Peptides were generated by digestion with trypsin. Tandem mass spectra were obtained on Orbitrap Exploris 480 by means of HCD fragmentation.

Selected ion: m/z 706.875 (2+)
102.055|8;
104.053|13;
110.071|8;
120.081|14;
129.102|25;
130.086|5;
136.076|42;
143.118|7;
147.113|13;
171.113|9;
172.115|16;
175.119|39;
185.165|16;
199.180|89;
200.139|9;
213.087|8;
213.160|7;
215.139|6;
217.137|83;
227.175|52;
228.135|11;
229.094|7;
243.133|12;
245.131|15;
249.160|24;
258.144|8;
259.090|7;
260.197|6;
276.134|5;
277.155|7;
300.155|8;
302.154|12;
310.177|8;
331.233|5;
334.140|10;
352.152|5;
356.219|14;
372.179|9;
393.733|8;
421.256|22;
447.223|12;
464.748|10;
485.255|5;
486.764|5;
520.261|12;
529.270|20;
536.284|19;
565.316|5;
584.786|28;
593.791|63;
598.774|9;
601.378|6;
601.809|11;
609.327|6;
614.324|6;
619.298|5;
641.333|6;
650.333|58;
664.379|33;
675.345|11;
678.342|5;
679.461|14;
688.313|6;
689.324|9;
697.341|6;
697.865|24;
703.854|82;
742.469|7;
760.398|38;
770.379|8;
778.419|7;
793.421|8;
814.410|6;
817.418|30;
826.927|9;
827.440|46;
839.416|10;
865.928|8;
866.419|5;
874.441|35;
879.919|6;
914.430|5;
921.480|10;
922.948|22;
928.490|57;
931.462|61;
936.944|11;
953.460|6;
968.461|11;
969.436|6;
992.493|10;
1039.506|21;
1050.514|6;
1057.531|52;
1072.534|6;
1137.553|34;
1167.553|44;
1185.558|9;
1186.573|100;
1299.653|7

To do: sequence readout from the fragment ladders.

Precursor neutral mass is 1411.735 Da (m/z 706.875, charge state 2+).

y ions: C-terminus first, starting mass water plus a proton (19.018):
y1 175.119: +156.101 = R
y3 421.256: +246.137 = a gap that fits F + V (order open)
y4 536.284: +115.028 = D
y5 664.379: +128.095 = K
y6 827.440: +163.061 = Y
y7 928.490: +101.050 = T
y8 1057.531: +129.041 = E
y9 1186.573: +129.042 = E
y10 1299.653: +113.080 = L/I
From the last y ion up to MH+: 113.09 = L/I

Here is the b series, read from the N-terminus and starting from a proton (1.007):
b2 227.175: +226.168 = a mass that would fit L/I + L/I
b3 356.219: +129.044 = E
b ion 992.493: +636.274 = residues left unassigned
From the last b ion up to MH+ less water: 402.24 = residues left unassigned

Together the steps give LLEETYKD[246.137 Da]R, with each open stretch written as its mass. L stands for leucine or isoleucine, which have the same mass.

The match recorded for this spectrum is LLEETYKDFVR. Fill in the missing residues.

The gap of 246.137 is FV, calculated 246.137.
Its calculated mass is 1411.735 Da, and the precursor gives 1411.735.

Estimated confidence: 99%
What each peak is:
E immonium 102.06
F immonium 120.08
Y immonium 136.08
y1 175.12
a2 199.18
internal-LE-28 215.14
b2 227.18
internal-LE 243.13
b3 356.22
internal-LEE 372.18
y3 421.26
y7^2 464.75
y8-18^2 520.26
y8^2 529.27
y4 536.28
y9-18^2 584.79
y9^2 593.79
y10-18^2 641.33
y10^2 650.33
y5 664.38
precursor-18^2 697.87
y6 827.44
y7 928.49
b8 992.49
y8 1057.53
y9 1186.57
y10 1299.65
Probable second peptide in the scan: MIGAAETELADYK (2+, m/z 706.34): y1 147.11, b2 245.13, b3 302.15, y2 310.18, y5 609.33, y7 839.42, y8 968.46, y11 1167.55